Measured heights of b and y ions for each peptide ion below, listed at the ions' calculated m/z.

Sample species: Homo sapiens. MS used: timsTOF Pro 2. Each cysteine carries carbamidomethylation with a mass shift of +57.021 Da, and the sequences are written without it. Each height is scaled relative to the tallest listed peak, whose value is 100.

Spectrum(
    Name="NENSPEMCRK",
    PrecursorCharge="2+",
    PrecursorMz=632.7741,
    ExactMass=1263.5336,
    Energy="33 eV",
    mass_to_charge=np.array([244.093, 358.136, 445.168, 463.245, 594.285, 723.328, 820.380, 907.412, 1021.455]),
    y=np.array([71, 49, 100, 34, 78, 13, 53, 62, 16]),
    ion=["b2", "b3", "b4", "y3", "y4", "y5", "y6", "y7", "y8"]
)

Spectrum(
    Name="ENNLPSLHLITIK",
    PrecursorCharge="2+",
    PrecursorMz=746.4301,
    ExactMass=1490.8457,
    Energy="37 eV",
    mass_to_charge=np.array([358.136, 724.472, 924.588, 1021.640, 1131.616]),
    y=np.array([100, 33, 12, 12, 65]),
    ion=["b3", "y6", "y8", "y9", "b10"]
)

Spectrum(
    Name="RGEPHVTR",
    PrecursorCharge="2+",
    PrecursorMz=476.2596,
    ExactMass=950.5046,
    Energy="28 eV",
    mass_to_charge=np.array([276.167, 343.172, 375.235, 440.225, 512.294, 577.284, 609.347, 676.353, 738.389, 777.400, 795.411]),
    y=np.array([26, 89, 47, 100, 29, 44, 21, 10, 48, 52, 91]),
    ion=["y2", "b3", "y3", "b4", "y4", "b5", "y5", "b6", "y6", "b7", "y7"]
)

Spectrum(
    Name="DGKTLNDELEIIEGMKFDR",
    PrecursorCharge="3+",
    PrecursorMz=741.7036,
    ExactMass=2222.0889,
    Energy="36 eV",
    mass_to_charge=np.array([283.158, 301.151, 377.189, 402.198, 437.201, 437.214, 441.711, 493.743, 498.253, 515.282, 554.795, 558.264, 565.309, 619.316, 629.325, 675.858, 696.350, 740.379, 744.352, 753.371, 764.380, 854.914, 873.395, 882.414, 911.456, 961.980, 986.479, 995.498, 1108.582, 1115.521, 1228.606, 1237.625, 1341.690, 1350.709, 1479.751, 1527.754]),
    y=np.array([20, 56, 49, 85, 44, 22, 21, 34, 36, 43, 17, 20, 53, 38, 42, 35, 71, 38, 24, 86, 74, 100, 32, 98, 46, 7, 28, 38, 42, 18, 35, 38, 32, 9, 32, 10]),
    ion=["y4²⁺", "b3", "y6²⁺", "b4", "b8²⁺", "y3", "y7²⁺", "b9²⁺", "y8²⁺", "b5", "y9²⁺", "b10²⁺", "y4", "y10²⁺", "b6", "y11²⁺", "y5", "y12²⁺", "b7", "y6", "b14²⁺", "y14²⁺", "b8", "y7", "y15²⁺", "y16²⁺", "b9", "y8", "y9", "b10", "b11", "y10", "b12", "y11", "y12", "b14"]
)